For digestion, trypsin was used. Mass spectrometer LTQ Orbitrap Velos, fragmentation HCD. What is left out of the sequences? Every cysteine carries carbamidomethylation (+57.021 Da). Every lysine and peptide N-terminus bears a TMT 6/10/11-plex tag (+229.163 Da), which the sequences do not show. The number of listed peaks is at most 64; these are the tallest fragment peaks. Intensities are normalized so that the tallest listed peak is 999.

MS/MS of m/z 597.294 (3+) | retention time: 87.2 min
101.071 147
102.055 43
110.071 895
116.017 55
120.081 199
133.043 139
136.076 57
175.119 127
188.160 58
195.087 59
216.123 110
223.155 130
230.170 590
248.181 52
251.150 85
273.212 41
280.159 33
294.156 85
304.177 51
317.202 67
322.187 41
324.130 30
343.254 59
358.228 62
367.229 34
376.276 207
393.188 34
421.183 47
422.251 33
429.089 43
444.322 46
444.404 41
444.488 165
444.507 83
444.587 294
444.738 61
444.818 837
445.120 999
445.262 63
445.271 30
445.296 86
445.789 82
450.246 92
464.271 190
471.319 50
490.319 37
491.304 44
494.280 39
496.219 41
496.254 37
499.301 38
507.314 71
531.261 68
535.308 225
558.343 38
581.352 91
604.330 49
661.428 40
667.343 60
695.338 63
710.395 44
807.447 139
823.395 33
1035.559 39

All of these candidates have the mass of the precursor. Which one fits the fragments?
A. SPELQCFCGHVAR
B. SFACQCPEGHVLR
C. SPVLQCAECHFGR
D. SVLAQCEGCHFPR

Option B.

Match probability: 99%
Fragment assignments: 101.071 immonium Q, 102.055 immonium E, 110.071 immonium H, 120.081 immonium F, 133.043 immonium C(cam), 175.119 y1, 230.170 whole tag, 294.156 int GHV, 317.202 b1, 324.130 int EGH, 421.183 int PEGH, 464.271 b2, 507.314 a3, 535.308 b3, 581.352 y5, 667.343 a4, 695.338 b4, 710.395 y6, 807.447 y7, 823.395 b5